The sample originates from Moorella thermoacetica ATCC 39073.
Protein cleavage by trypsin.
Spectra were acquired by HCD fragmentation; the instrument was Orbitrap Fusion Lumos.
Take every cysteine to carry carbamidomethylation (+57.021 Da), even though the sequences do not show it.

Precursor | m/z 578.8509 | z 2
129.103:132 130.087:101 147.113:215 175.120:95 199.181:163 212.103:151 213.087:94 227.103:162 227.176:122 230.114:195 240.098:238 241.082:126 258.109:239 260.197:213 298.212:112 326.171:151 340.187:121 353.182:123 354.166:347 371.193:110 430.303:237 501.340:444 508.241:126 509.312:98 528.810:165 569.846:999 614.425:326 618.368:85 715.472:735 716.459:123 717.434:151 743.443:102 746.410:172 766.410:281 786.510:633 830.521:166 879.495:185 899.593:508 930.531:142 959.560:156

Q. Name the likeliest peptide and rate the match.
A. QELATIAGLLK
Reliability: 0.99

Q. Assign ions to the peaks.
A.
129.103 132 y1-H2O
130.087 101 y1-NH3
147.113 215 y1
175.120 95 n/a
199.181 163 internal-LL-CO
212.103 151 n/a
213.087 94 n/a
227.103 162 n/a
227.176 122 internal-LL
230.114 195 a2
240.098 238 b2-H2O
241.082 126 b2-NH3
258.109 239 b2
260.197 213 y2
298.212 112 n/a
326.171 151 n/a
340.187 121 n/a
353.182 123 b3-H2O
354.166 347 b3-NH3
371.193 110 b3
430.303 237 y4
501.340 444 y5
508.241 126 n/a
509.312 98 n/a
528.810 165 n/a
569.846 999 precursor-H2O(2+)
614.425 326 y6
618.368 85 n/a
715.472 735 y7
716.459 123 n/a
717.434 151 n/a
743.443 102 n/a
746.410 172 n/a
766.410 281 b8-H2O
786.510 633 y8
830.521 166 n/a
879.495 185 b9-H2O
899.593 508 y9
930.531 142 n/a
959.560 156 n/a

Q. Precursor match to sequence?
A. Using the theoretical m/z of 578.8504, one obtains an error of +0.8 ppm.